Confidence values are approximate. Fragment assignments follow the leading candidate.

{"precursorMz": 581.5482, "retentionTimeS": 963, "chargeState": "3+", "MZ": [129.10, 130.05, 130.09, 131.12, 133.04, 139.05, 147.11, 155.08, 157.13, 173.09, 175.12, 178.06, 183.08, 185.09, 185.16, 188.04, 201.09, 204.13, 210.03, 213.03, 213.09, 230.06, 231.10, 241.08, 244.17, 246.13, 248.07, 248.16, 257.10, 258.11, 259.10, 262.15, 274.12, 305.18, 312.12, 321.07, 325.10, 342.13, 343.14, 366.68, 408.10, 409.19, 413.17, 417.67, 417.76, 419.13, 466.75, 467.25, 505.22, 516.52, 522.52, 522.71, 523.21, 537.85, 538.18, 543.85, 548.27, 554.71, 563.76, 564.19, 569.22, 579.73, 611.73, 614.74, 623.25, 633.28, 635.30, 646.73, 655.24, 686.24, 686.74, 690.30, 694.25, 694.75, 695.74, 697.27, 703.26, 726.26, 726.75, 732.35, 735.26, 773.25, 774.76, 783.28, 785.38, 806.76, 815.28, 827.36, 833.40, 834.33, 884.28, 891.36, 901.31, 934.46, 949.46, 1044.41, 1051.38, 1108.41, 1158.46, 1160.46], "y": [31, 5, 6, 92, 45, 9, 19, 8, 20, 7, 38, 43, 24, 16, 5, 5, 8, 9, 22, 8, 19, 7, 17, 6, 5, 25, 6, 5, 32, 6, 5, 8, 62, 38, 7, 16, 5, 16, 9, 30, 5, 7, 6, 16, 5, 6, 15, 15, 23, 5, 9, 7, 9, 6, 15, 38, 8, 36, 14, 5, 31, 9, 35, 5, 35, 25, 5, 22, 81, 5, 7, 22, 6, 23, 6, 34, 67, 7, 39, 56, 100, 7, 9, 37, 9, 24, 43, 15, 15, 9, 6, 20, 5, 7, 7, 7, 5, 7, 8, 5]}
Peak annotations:
y1	175.12
y2	262.15
y3	409.19
y4	569.22
y5	697.27
y6	834.33
y6^2	417.67
y7	891.36
y8	1051.38
y9	1108.41
y9^2	554.71
y10^2	611.73
y11^2	655.24
y12^2	735.26
y13^2	815.28
y13^3	543.85
b2	274.12
y4-CH4SO	505.22
y5-CH4SO	633.28
y7-CH4SO	827.36
y9-CH4SO	1044.41
y9-CH4SO^2	522.71
y10-CH4SO	1158.46
y10-CH4SO^2	579.73
y11-CH4SO^2	623.25
y11-NH3^2	646.73
y12-CH4SO^2	703.26
y12-H2O^2	726.26
y12-NH3^2	726.75
y13-CH4SO^2	783.28
y13-NH3^2	806.76
a2	246.13
int. SNG	259.10
int. C[+57.0215]C[+57.0215]S	408.10
int. C[+57.0215]SNG	419.13
imm C(cam)	133.04
y9-CH4SO^2+i	523.21
Match: IC[+57.0215]C[+57.0215]SNGC[+57.0215]GHQC[+57.0215]M[+15.9949]SR
Probability: 99%
Modifications: carbamidomethylation on C2, carbamidomethylation on C3, carbamidomethylation on C7, carbamidomethylation on C11 and oxidation on M12
Calculated mass: 1741.6211 Da
Mass error: +0.9 ppm
Explained intensity: 53%
Cleavages seen: 13 of 13
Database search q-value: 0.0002
Measured neutral mass: 1741.623 Da

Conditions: Source species: Porites lobata. Sample conditions: material: coral fragment; extract: host S9 post-mitochondrial protein fraction, tryptic digest. Proteolytic enzyme: trypsin. These are HCD spectra acquired on Q Exactive.